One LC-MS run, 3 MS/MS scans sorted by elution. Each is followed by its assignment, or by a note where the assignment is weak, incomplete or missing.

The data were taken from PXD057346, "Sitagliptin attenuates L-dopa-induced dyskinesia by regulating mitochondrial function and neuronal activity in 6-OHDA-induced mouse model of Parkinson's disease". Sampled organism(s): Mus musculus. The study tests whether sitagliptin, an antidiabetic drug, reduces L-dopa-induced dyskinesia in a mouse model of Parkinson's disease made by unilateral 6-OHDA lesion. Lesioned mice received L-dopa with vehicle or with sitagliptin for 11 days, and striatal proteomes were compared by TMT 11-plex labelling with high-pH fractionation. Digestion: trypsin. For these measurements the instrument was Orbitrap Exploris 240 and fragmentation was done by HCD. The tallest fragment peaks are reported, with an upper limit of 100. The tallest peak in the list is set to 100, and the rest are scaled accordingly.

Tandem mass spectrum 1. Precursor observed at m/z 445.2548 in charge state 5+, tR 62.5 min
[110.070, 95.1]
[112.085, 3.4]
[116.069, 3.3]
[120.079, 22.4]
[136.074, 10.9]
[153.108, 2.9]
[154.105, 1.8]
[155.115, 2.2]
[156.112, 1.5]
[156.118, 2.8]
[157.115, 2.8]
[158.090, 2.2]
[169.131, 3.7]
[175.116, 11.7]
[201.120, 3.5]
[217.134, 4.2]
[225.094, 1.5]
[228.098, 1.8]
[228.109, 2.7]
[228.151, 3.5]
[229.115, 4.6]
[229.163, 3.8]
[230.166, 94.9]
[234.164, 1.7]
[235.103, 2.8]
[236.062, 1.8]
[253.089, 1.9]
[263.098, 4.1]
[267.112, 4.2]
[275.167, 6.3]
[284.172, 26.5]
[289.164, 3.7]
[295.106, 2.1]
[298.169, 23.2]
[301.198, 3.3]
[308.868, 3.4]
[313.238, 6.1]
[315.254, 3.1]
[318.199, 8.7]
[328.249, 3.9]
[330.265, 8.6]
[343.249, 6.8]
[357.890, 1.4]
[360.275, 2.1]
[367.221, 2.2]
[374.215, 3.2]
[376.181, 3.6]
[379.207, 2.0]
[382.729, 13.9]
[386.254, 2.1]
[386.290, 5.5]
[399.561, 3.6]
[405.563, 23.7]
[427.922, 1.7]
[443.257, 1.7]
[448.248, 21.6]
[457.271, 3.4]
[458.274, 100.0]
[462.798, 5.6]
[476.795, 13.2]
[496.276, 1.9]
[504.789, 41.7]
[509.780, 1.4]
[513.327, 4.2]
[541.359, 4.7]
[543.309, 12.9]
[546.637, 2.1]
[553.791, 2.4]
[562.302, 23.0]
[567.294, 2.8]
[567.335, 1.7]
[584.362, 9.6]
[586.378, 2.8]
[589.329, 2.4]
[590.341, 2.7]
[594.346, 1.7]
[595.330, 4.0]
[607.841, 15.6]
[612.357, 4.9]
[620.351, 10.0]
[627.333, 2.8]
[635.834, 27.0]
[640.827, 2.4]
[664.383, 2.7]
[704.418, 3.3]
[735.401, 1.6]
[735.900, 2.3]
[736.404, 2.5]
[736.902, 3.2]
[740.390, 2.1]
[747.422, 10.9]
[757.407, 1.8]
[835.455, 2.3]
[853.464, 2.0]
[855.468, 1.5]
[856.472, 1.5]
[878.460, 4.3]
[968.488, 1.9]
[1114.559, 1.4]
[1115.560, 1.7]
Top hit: unassigned

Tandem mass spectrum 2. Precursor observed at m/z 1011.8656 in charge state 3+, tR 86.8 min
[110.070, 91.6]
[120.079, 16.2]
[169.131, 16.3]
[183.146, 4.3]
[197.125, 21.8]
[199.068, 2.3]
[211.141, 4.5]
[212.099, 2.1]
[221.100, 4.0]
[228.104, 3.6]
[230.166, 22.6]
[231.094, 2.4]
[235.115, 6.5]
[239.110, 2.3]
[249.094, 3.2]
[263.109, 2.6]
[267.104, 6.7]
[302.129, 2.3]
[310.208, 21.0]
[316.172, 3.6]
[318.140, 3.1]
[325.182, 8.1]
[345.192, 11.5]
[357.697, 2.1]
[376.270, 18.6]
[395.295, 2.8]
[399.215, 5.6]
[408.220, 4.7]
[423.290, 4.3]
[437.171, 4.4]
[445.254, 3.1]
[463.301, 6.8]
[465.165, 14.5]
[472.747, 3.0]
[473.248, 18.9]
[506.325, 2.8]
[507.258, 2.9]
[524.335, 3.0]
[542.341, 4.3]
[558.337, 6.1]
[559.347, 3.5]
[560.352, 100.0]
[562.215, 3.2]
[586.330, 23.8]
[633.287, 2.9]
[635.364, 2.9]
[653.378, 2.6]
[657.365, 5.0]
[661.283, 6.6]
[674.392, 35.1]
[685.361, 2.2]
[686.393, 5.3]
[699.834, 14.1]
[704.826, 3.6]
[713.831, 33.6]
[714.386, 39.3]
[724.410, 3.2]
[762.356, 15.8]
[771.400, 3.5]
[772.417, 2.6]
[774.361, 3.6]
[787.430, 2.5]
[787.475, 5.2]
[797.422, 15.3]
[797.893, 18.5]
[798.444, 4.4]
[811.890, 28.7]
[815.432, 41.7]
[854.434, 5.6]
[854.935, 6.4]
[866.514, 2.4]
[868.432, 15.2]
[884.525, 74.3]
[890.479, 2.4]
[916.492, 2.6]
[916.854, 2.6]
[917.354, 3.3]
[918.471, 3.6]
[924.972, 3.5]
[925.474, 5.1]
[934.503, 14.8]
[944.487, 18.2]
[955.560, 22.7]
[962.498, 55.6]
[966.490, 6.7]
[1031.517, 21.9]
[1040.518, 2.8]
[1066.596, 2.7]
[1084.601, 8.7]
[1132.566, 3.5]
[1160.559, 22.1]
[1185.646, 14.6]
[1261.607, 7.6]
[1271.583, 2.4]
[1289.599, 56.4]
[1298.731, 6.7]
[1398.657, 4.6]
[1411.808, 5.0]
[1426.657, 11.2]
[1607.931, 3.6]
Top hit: unknown

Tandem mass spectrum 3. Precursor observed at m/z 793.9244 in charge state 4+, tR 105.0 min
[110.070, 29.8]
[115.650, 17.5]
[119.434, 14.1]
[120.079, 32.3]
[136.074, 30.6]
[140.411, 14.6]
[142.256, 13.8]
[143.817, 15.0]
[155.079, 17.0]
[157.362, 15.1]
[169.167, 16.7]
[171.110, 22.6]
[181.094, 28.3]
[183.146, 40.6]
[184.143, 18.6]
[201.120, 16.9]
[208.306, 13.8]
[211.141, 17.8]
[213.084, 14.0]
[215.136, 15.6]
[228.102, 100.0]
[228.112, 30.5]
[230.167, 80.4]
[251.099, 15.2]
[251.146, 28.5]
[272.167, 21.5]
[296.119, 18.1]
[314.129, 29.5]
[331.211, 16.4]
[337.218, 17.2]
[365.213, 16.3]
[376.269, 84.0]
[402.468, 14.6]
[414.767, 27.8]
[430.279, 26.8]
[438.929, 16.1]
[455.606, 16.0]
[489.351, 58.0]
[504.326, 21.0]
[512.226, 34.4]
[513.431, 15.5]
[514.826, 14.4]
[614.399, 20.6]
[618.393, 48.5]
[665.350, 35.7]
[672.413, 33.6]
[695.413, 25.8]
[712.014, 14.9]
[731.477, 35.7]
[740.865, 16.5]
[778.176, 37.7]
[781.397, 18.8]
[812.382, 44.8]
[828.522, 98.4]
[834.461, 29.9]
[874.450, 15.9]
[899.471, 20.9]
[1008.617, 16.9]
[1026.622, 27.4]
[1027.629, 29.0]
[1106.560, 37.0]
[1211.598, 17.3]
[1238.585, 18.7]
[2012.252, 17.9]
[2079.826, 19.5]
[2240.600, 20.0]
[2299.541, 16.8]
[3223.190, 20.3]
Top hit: IHISDVM(ox)PTDLPGLEDLGVQPTPLELK(tmt)
Match confidence: probable
Chemical formula: C139[13C]4H235N32[15N]O45S
Source protein: NADH dehydrogenase [ubiquinone] 1 alpha subcomplex subunit 9, mitochondrial (Ndufa9, Q9DC69)
Position in protein: 322-348
Matched peaks: y5 = 828.522, y1 = 376.269, cleaved tag = 230.167, y2 = 489.351, y3 = 618.393, b7 = 812.382, y4 = 731.477, b6 = 665.350, int(PGLED) = 512.226, y13^2 = 834.461, imm. H = 110.070, int(PTD) = 314.129, y7 isotope = 1027.629, b2 = 251.146, y5^2 = 414.767, y7 = 1026.622, b11 = 1238.585, int(PTD-H2O) = 296.119, y7-H2O = 1008.617